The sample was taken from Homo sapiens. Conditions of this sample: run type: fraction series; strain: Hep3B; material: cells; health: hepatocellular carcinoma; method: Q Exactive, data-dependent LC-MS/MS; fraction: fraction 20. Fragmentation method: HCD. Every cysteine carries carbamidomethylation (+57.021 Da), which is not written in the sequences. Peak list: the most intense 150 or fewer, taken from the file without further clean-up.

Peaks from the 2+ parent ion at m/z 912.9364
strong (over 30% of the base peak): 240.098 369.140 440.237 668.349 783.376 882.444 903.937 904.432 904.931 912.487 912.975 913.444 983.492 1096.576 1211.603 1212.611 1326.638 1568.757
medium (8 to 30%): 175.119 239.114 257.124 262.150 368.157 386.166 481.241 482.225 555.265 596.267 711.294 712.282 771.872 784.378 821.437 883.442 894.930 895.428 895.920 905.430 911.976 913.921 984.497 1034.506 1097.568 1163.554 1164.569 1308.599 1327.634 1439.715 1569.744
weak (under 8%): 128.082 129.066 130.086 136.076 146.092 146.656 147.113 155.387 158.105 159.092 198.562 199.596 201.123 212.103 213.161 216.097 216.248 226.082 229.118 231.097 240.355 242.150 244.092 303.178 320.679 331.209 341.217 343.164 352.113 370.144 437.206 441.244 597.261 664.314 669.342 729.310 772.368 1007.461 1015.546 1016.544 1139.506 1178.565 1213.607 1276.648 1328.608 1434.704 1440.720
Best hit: QQELDDLTVDLDHQR (prob. 99%)
Modifications: none; Calculated monoisotopic mass: 1823.8650 Da; Share of listed intensity explained: 68%; Cleavages seen: 13 of 14; Protein: Myosin-10 (MYH10, P35580); Residues: 1426-1440; Organism: Homo sapiens; Measured neutral mass: 1823.858 Da; Order taken from the database: none
Peak annotations:
- y1, 175.119
- int. TV, 201.123
- int. LD, 229.118
- b2-H2O, 239.114
- b2-NH3, 240.098
- b2, 257.124
- y2, 303.178
- b3-H2O, 368.157
- b3-NH3, 369.140
- b3-NH3+i, 370.144
- b3, 386.166
- y3, 440.237
- y3+i, 441.244
- b4-H2O, 481.241
- b4-NH3, 482.225
- y4, 555.265
- b5-H2O, 596.267
- y5, 668.349
- b6-H2O, 711.294
- b6-NH3, 712.282
- b6, 729.310
- y6, 783.376
- y6+i, 784.378
- y7, 882.444
- y7+i, 883.442
- p-H2O^2, 903.937
- p-H2O^2+i, 904.432
- p-H2O^2+2i, 904.931
- p-H2O^2+3i, 905.430
- y8, 983.492
- y8+i, 984.497
- y9, 1096.576
- y10, 1211.603
- y10+i, 1212.611
- y10+2i, 1213.607
- y11, 1326.638
- y11+i, 1327.634
- y12, 1439.715
- y12+i, 1440.720
- y13, 1568.757